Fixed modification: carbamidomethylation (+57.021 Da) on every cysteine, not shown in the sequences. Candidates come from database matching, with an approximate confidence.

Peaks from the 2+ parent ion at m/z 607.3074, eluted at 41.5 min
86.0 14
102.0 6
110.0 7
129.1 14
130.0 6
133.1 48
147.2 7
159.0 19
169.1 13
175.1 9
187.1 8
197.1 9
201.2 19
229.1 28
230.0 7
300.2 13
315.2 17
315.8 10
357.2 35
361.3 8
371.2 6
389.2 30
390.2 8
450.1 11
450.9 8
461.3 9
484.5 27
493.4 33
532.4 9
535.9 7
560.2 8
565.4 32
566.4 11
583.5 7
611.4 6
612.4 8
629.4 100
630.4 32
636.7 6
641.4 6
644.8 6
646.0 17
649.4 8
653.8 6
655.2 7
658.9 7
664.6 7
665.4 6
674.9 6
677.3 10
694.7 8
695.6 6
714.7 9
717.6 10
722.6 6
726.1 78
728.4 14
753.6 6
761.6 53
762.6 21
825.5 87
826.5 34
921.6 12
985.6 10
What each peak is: 175.1 [y1], 532.4 [y4], 629.4 [y5], 315.2 [y5²⁺], 728.4 [y6], 825.5 [y7], 985.6 [y8], 493.4 [y8²⁺], 229.1 [b2], 389.2 [b3], 611.4 [y5-H2O], 612.4 [y5-NH3], 371.2 [b3-H2O], 201.2 [a2], 361.3 [a3], 86.0 [immonium L/I], 390.2 [b3 13C], 630.4 [y5 13C], 826.5 [y7 13C]
Candidate peptides:
  VECPVPPM[Oxidation]LR (high)
PTMs: oxidation on M8; Cleavages seen: 6 of 9; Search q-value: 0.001; Protein match: Uncharacterized protein (TGME49_274120, S8GJQ7); Residues: 515-524; Protein's organism: Toxoplasma gondii; Order taken from the database: V1-E2, P7-L9

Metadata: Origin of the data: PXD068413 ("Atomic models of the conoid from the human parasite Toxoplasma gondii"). Taxonomy: Toxoplasma gondii. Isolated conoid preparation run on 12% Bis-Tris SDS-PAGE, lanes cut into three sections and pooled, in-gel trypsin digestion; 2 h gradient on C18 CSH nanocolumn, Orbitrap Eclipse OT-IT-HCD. Proteins were proteolysed with trypsin. Instrument for these spectra: Orbitrap Eclipse. The fragment scans are low resolution (about ±0.5 m/z).